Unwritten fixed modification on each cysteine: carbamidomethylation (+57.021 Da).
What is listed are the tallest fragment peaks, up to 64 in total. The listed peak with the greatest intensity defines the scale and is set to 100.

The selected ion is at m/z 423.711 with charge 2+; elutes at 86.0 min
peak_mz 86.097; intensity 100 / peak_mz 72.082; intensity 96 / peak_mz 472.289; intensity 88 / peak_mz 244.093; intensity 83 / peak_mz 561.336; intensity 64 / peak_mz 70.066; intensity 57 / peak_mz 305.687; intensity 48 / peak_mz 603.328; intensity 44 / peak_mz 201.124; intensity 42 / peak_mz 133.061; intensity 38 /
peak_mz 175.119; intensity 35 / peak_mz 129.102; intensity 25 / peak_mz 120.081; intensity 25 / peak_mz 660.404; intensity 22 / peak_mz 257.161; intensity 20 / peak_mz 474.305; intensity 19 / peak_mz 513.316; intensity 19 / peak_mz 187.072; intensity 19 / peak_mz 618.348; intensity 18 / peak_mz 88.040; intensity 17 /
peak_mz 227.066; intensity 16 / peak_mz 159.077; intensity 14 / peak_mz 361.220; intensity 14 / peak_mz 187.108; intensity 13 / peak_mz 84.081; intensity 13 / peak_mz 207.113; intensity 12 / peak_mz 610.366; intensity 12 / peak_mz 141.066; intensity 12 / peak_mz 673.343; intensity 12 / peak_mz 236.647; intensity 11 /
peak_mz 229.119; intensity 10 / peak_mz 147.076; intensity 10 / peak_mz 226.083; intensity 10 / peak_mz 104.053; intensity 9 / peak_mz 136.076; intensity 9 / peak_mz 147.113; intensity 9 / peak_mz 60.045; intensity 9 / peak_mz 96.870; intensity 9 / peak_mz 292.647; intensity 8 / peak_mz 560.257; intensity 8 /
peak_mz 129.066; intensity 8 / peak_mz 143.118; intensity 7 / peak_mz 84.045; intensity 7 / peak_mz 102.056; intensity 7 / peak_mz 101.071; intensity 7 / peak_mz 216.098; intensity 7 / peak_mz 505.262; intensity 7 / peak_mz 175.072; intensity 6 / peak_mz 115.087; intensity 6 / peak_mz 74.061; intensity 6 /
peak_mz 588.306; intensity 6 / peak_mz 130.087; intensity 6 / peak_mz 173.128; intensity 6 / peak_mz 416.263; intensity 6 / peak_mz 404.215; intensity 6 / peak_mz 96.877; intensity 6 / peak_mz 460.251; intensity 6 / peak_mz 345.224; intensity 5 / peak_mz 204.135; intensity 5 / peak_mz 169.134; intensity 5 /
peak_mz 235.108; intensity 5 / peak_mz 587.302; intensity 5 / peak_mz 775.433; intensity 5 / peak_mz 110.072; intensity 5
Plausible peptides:
  DQMPSLR (75%)
Neutral mass: 845.407 Da
Assignments: [(60.045, "imm. S"), (70.066, "imm. P"), (84.045, "imm. Q-NH3"), (86.097, "imm. L/I"), (88.040, "a1"), (101.071, "imm. Q"), (104.053, "imm. M"), (175.119, "y1"), (216.098, "a2"), (226.083, "b2-H2O"), (227.066, "b2-NH3"), (236.647, "y4²⁺"), (244.093, "b2"), (472.289, "y4"), (603.328, "y5")]

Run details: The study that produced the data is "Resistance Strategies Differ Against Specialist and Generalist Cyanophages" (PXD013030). The proteins had been digested by trypsin. These are HCD spectra acquired on Q Exactive.